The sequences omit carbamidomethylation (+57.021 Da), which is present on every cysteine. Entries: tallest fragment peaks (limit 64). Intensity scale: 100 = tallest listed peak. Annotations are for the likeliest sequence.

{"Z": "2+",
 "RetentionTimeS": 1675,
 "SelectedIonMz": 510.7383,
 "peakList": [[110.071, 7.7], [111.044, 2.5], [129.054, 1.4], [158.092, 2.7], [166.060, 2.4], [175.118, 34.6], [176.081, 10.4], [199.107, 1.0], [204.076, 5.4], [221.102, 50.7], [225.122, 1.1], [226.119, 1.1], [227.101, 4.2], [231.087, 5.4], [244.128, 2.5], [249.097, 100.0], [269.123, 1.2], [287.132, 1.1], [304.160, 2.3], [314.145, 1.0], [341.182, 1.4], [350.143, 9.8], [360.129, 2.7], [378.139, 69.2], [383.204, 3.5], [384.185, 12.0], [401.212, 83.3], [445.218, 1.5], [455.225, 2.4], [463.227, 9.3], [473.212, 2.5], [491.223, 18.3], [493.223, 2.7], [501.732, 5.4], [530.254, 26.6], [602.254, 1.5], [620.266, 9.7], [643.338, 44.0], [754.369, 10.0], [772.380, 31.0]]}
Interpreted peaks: 175.118 = y(1), 304.160 = y(2), 401.212 = y(3), 530.254 = y(4), 643.338 = y(5), 772.380 = y(6), 455.225 = y(7)^2, 249.097 = b(2), 378.139 = b(3), 491.223 = b(4), 620.266 = b(5), 158.092 = y(1)-NH3, 287.132 = y(2)-NH3, 383.204 = y(3)-H2O, 384.185 = y(3)-NH3, 754.369 = y(6)-H2O, 231.087 = b(2)-H2O, 360.129 = b(3)-H2O, 473.212 = b(4)-H2O, 602.254 = b(5)-H2O, 221.102 = a(2), 350.143 = a(3), 463.227 = a(4), 501.732 = parent-H2O^2, 199.107 = int(EP-CO), 227.101 = int(EP), 110.071 = imm(H)
Interpretation: [Gln->pyro-Glu]-QHELEPER (0.99)
Modifications: cyclisation to pyroglutamate on the N-terminus
Intensity explained: 94%
Bonds covered: 7 of 7
Species: Homo sapiens
Neutral mass: 1019.462 Da
Residues whose order the peaks leave open: none

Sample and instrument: The analysed material came from Homo sapiens. The experiment used HCD for fragmentation.